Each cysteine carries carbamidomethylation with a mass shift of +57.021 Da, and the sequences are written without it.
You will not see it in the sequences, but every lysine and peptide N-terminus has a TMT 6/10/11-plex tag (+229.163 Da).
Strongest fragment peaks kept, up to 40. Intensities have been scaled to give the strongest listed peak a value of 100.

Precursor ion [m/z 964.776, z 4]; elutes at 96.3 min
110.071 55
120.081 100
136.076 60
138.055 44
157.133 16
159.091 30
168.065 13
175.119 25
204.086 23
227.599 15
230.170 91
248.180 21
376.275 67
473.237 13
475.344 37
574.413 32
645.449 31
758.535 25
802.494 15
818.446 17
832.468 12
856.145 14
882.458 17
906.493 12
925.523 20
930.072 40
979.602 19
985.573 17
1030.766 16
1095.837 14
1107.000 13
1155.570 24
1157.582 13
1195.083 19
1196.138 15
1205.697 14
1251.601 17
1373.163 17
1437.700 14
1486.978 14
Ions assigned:
m/z 120.081: immonium F
m/z 136.076: immonium Y
m/z 230.170: intact tag
m/z 376.275: y1
m/z 475.344: y2
m/z 574.413: y3
m/z 645.449: y4
m/z 758.535: y5
m/z 882.458: b6
m/z 1157.582: b8
m/z 1251.601: b20++
Top hit: YMTISGFQIEETIDRETSGNLEQLLLAVVK (90%)
Mods: only the fixed ones
Bond coverage: 8 of 29
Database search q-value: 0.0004
From protein: Annexin A5 (Anxa5, P48036)
Position in protein: 211-240
Protein's organism: Mus musculus

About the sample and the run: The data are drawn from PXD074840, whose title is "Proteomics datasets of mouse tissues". Sample species: Mus musculus. The sample: strain: C57BL/6N; sex: male and female mixed in TMT set. Protein digestion was performed with trypsin. Instrument: Orbitrap Exploris 240 (fragmentation by HCD).